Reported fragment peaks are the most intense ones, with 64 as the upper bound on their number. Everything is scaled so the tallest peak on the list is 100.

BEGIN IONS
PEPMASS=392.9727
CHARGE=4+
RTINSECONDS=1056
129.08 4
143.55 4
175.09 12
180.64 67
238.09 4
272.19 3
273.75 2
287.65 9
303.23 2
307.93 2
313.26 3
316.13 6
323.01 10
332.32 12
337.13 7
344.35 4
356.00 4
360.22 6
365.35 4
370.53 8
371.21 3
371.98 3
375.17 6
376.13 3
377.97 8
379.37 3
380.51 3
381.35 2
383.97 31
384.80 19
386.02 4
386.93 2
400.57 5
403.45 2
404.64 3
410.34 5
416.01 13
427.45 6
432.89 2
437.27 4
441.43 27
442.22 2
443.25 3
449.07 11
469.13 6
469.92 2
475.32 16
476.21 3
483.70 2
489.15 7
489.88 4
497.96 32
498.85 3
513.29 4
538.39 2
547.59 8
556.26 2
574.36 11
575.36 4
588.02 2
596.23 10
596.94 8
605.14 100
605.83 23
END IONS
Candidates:
1. [-17.0265]-QLVNHGHILVDGKR - 0.99
PTMs: cyclisation to pyroglutamate on the N-terminus; Elemental formula: C69H113N23O19; Precursor error: +2.2 ppm; Explained intensity: 52%; From protein: Small ribosomal subunit protein uS4 (rpsD, A6QHQ3); Precursor neutral mass: 1567.862 Da
Peak annotations:
m/z 175.09: y1
m/z 180.64: y3²⁺
m/z 287.65: y5²⁺
m/z 303.23: y2
m/z 332.32: y9³⁺
m/z 360.22: y3
m/z 377.97: y10³⁺
m/z 416.01: y11³⁺
m/z 449.07: y12³⁺
m/z 475.32: y4
m/z 476.21: y4 13C
m/z 497.96: y9²⁺
m/z 574.36: y5
m/z 596.23: b11-H2O²⁺
m/z 605.14: b11²⁺

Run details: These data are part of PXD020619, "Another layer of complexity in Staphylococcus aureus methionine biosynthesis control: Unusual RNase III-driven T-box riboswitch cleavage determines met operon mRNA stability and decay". Sample: Staphylococcus aureus subsp. aureus str. Newman. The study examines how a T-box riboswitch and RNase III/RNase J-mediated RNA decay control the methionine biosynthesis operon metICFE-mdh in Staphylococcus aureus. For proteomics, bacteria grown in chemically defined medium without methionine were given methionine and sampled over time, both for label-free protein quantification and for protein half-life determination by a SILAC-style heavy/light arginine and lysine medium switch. Experimental condition: strain: Newman; material: cells; medium: chemically defined medium without methionine; treatment: methionine addition after methionine deprivation; dose: 10 mM methionine; time: 60 min after methionine addition; method: Orbitrap Elite, label-free. The sample was digested using trypsin. Fragment ions were generated by CID. Low-resolution MS/MS; allow 0.5 m/z on fragment masses.